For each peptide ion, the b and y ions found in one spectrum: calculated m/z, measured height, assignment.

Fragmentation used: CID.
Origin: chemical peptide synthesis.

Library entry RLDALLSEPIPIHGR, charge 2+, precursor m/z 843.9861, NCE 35
* 270.1924 [4] <b2>
* 369.1993 [5] <y3>
* 385.2194 [50] <b3>
* 456.2565 [7] <b4>
* 482.2834 [4] <y4>
* 498.2797 [1] <b9^2>
* 554.8217 [1] <b10^2>
* 569.3406 [7] <b5>
* 579.3362 [23] <y5>
* 603.3481 [3] <b11^2>
* 616.3615 [1] <y11^2>
* 651.8801 [1] <y12^2>
* 659.8901 [1] <b12^2>
* 682.4246 [12] <b6>
* 692.4202 [2] <y6>
* 709.3936 [2] <y13^2>
* 728.4196 [6] <b13^2>
* 756.9303 [6] <b14^2>
* 765.9355 [9] <y14^2>
* 769.4567 [12] <b7>
* 789.4730 [100] <y7>
* 898.4993 [57] <b8>
* 918.5156 [9] <y8>
* 995.5520 [2] <b9>
* 1005.5476 [20] <y9>
* 1108.6361 [41] <b10>
* 1118.6317 [14] <y10>
* 1205.6888 [2] <b11>
* 1231.7157 [11] <y11>
* 1302.7528 [93] <y12>
* 1318.7729 [20] <b12>
* 1417.7798 [9] <y13>
* 1455.8318 [4] <b13>
* 1512.8533 [7] <b14>
* 1530.8639 [11] <y14>

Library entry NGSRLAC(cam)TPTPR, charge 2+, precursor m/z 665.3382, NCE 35
* 272.1717 [19] <y2>
* 373.2194 [3] <y3>
* 380.1819 [6] <b7^2>
* 401.6974 [6] <y7^2>
* 415.2048 [26] <b4>
* 430.7058 [6] <b8^2>
* 458.2395 [3] <y8^2>
* 470.2722 [48] <y4>
* 528.2889 [16] <b5>
* 529.7560 [100] <b10^2>
* 536.2900 [6] <y9^2>
* 571.3198 [45] <y5>
* 579.8060 [13] <y10^2>
* 599.3260 [39] <b6>
* 608.3168 [26] <y11^2>
* 731.3505 [61] <y6>
* 759.3566 [19] <b7>
* 802.3876 [87] <y7>
* 860.4043 [48] <b8>
* 915.4717 [77] <y8>
* 1058.5048 [74] <b10>
* 1155.5575 [10] <b11>

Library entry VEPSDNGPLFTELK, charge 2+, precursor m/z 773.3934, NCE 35
* 490.2871 [2] <y4>
* 637.3555 [1] <y5>
* 659.3379 [100] <y12^2>
* 847.4924 [1] <y7>
* 904.5139 [2] <y8>
* 1018.5568 [3] <y9>
* 1056.4996 [2] <b10>
* 1317.6685 [5] <y12>

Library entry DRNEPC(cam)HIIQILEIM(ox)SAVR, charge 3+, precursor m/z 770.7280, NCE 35
* 258.1141 [1] <b4^2>
* 272.1353 [8] <b2>
* 274.1874 [4] <y2>
* 345.2245 [3] <y3>
* 346.6916 [1] <y6^2>
* 386.1783 [3] <b3>
* 411.2129 [3] <y7^2>
* 432.2565 [11] <y4>
* 455.1852 [42] <b7^2>
* 511.7273 [34] <b8^2>
* 515.2208 [26] <b4>
* 524.2970 [4] <y9^2>
* 568.2693 [45] <b9^2>
* 579.2919 [19] <y5>
* 588.3263 [4] <y10^2>
* 612.2736 [8] <b5>
* 632.2986 [100] <b10^2>
* 644.8683 [7] <y11^2>
* 688.8406 [93] <b11^2>
* 692.3760 [30] <y6>
* 701.4103 [10] <y12^2>
* 745.3826 [26] <b12^2>
* 772.3043 [1] <b6>
* 809.9039 [52] <b13^2>
* 821.4186 [47] <y7>
* 849.9551 [8] <y14^2>
* 866.4460 [19] <b14^2>
* 898.4815 [71] <y15^2>
* 909.3632 [25] <b7>
* 934.5026 [49] <y8>
* 939.9637 [11] <b15^2>
* 963.0028 [56] <y16^2>
* 983.4797 [23] <b16^2>
* 1018.9982 [11] <b17^2>
* 1020.0242 [18] <y17^2>
* 1022.4473 [14] <b8>
* 1047.5867 [29] <y9>
* 1068.5325 [19] <b18^2>
* 1135.5312 [8] <b9>
* 1175.6453 [19] <y10>
* 1288.7294 [12] <y11>
* 1401.8134 [1] <y12>

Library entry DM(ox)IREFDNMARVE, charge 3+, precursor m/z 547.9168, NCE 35
* 247.1288 [4] <y2>
* 263.0696 [11] <b2>
* 303.1574 [4] <y5^2>
* 331.1523 [2] <b5^2>
* 360.1789 [6] <y6^2>
* 376.1537 [5] <b3>
* 403.2299 [17] <y3>
* 404.6866 [8] <b6^2>
* 417.6924 [5] <y7^2>
* 462.2000 [17] <b7^2>
* 474.2671 [100] <y4>
* 491.2266 [8] <y8^2>
* 519.2215 [47] <b8^2>
* 532.2548 [14] <b4>
* 584.7417 [30] <b9^2>
* 605.3076 [19] <y5>
* 620.2603 [7] <b10^2>
* 633.7984 [21] <y10^2>
* 661.2974 [7] <b5>
* 690.3405 [49] <y11^2>
* 698.3109 [23] <b11^2>
* 719.3505 [14] <y6>
* 747.8450 [78] <b12^2>
* 763.8582 [2] <y12^2>
* 808.3658 [5] <b6>
* 834.3774 [8] <y7>
* 923.3928 [9] <b7>
* 1037.4357 [8] <b8>

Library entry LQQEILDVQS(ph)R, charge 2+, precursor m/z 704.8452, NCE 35
* 242.1499 [23] <b2>
* 342.1173 [10] <y2>
* 370.2085 [16] <b3>
* 399.1813 [4] <y6^2>
* 455.7233 [3] <y7^2>
* 470.1759 [26] <y3>
* 499.2511 [28] <b4>
* 520.2446 [3] <y8^2>
* 569.2443 [32] <y4>
* 584.2739 [20] <y9^2>
* 612.3351 [47] <b5>
* 648.3032 [15] <y10^2>
* 684.2712 [100] <y5>
* 725.4192 [27] <b6>
* 797.3553 [82] <y6>
* 840.4462 [18] <b7>
* 910.4394 [26] <y7>
* 939.5146 [19] <b8>
* 1039.4819 [18] <y8>
* 1067.5731 [12] <b9>
* 1167.5405 [18] <y9>
* 1295.5991 [1] <y10>